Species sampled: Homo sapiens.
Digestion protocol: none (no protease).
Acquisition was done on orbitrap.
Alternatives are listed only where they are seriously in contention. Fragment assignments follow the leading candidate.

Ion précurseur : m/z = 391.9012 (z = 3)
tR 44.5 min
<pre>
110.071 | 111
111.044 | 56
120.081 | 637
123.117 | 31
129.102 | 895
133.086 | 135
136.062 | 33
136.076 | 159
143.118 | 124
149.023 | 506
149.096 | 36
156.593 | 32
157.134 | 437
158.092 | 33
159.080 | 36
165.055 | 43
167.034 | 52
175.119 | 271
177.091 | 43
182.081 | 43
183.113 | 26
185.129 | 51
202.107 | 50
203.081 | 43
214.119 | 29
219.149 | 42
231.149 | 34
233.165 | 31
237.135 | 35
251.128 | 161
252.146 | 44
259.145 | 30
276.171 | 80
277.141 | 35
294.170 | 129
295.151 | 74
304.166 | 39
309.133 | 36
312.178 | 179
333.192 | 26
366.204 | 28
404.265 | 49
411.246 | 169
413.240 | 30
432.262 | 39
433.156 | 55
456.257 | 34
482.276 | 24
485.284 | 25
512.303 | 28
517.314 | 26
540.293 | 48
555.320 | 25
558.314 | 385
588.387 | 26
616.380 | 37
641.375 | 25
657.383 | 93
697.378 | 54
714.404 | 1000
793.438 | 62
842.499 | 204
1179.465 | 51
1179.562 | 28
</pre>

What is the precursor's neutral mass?
A neutral mass of 1172.682 Da follows from (m/z − 1.00728) × 3.

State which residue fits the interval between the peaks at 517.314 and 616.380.
The gap comes to 99.066. The residue that fits is valine (V), residue mass 99.068.

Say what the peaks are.
110.071  imm H
120.081  imm F
156.593  y2(2+)
157.134  a2
158.092  y1-NH3
175.119  y1
185.129  b2
237.135  internal VH
276.171  internal FK
294.170  y2-H2O
295.151  y2-NH3
304.166  internal GVF
312.178  y2
333.192  internal FKG
411.246  y3
413.240  y7-NH3(2+)
432.262  internal FKGV
517.314  b5
558.314  y4
588.387  a6
616.380  b6
657.383  y5
697.378  y6-NH3
714.404  y6
842.499  y7

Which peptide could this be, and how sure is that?
AIFKGVFVHR - near certain

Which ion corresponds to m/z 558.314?
The peak at m/z 558.314 comes from y4, that is, the last 4 residues (FVHR), charge 1+.